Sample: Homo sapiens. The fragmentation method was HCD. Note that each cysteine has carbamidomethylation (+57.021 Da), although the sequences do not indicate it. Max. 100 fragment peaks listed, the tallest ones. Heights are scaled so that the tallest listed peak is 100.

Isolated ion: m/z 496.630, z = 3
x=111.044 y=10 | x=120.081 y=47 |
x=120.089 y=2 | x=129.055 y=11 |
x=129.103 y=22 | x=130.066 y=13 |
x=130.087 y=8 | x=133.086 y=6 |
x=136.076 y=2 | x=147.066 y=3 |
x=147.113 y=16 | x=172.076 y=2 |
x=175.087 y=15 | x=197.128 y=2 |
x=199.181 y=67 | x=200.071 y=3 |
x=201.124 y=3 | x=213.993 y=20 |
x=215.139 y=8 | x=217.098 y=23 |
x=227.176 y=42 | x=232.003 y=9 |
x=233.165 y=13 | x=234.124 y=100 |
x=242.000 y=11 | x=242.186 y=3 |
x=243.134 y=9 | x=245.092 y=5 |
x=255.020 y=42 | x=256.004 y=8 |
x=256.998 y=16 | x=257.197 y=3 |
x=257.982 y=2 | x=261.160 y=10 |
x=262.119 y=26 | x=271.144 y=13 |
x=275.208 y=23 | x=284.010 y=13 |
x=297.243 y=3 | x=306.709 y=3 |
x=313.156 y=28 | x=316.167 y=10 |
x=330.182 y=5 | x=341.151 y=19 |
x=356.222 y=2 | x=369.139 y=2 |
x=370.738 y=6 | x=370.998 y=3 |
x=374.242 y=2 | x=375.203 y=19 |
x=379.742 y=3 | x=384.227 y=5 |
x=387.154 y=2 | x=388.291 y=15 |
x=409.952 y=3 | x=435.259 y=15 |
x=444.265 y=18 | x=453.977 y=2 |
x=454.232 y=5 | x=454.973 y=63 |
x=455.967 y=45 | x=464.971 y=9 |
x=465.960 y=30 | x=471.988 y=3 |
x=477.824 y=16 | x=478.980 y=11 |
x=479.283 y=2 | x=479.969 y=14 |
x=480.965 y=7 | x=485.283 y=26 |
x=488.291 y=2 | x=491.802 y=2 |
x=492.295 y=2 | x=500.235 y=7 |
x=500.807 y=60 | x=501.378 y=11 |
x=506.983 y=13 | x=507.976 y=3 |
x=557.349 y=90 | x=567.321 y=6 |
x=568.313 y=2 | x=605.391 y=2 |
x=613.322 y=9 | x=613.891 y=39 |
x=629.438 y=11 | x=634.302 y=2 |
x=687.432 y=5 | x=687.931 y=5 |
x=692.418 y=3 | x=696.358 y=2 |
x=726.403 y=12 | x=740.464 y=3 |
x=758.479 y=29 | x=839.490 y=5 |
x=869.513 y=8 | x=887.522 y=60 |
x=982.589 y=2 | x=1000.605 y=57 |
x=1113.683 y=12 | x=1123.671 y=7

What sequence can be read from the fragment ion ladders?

For the precursor at m/z 496.630 in charge state 3+, the neutral mass is 1486.868 Da.

y series (read from the C-terminus; start 19.018, water plus a proton):
y1 147.113: +128.095 = K
y2 275.208: +128.095 = K
y3 388.291: +113.083 = L/I
y4 501.378: +113.087 = L/I
y5 629.438: +128.060 = Q
y6 758.479: +129.041 = E
y7 887.522: +129.043 = E
y8 1000.605: +113.083 = L/I
y9 1113.683: +113.078 = L/I
MH+ - last y ion: 374.19 = an unassigned stretch

b series read N-terminus first; origin at a proton (1.007):
b2 262.119: +261.112 = perhaps F + N (order unknown)
b3 375.203: +113.084 = L/I
b4 488.291: +113.088 = L/I

What the steps support is <261.112>LLLEEQLLKK; they leave the rest open. L stands for leucine or isoleucine, which have the same mass.

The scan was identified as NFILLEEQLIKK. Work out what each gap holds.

261.112 Da is NF, whose residues add up to 261.111.
Whole peptide: calculated 1486.876 Da, measured 1486.868.

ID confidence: fairly confident, 90%
Interpreted peaks:
120.081 → immonium F
129.103 → y1-H2O
130.087 → y1-NH3
147.113 → y1
199.181 → int(IL-CO)
215.139 → int(LE-CO)
227.176 → int(IL)
233.165 → int(FI-CO)
234.124 → a2
242.186 → int(IK)
243.134 → int(LE)
245.092 → b2-NH3
257.197 → y2-H2O
261.160 → int(FI)
262.119 → b2
275.208 → y2
306.709 → y5-NH3++
356.222 → int(LLE)
369.139 → int(EEQ-H2O)
370.738 → y6-H2O++
374.242 → int(FIL)
375.203 → b3
379.742 → y6++
387.154 → int(EEQ)
388.291 → y3
435.259 → y7-H2O++
444.265 → y7++
488.291 → b4
491.802 → y8-H2O++
492.295 → y8-NH3++
500.235 → int(LEEQ)
500.807 → y8++
501.378 → y4
557.349 → y9++
613.891 → y10++
629.438 → y5
687.432 → y11++
687.931 → y11++ isotope
740.464 → y6-H2O
758.479 → y6
869.513 → y7-H2O
887.522 → y7
982.589 → y8-H2O
1000.605 → y8
1113.683 → y9